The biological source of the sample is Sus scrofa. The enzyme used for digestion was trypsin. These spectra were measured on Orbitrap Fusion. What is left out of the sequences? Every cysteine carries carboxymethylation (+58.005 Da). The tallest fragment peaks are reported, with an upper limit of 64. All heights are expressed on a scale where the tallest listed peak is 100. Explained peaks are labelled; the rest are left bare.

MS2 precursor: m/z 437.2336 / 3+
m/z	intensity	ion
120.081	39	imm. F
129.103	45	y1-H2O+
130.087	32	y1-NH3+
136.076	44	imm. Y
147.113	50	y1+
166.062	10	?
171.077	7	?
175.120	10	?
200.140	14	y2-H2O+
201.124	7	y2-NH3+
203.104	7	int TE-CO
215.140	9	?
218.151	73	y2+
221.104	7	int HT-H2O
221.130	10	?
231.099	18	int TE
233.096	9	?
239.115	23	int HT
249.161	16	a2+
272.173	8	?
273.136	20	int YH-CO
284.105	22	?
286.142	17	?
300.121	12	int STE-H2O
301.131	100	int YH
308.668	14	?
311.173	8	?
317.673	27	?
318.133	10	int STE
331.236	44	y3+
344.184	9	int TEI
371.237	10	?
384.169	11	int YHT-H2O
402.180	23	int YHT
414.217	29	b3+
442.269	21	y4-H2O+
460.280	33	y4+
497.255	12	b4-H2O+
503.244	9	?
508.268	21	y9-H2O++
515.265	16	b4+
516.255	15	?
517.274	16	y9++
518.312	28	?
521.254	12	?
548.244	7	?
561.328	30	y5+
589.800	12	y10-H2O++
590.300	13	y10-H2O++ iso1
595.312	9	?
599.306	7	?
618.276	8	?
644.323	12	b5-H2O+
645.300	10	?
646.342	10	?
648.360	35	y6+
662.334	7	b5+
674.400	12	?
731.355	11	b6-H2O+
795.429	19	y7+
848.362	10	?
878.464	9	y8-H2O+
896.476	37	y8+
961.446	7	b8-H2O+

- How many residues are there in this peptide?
  Number of residues: 11.

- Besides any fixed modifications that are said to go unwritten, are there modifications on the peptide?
  None to report.

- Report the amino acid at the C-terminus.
  That is lysine (K).

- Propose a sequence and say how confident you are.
  LYHTFSTEIAK, probability 99%

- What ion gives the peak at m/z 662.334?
  That peak, m/z 662.334, is b5+: the first 5 residues (LYHTF), charge 1+.

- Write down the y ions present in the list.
  y1, y2, y3, y4, y5, y6, y7, y8 and y9.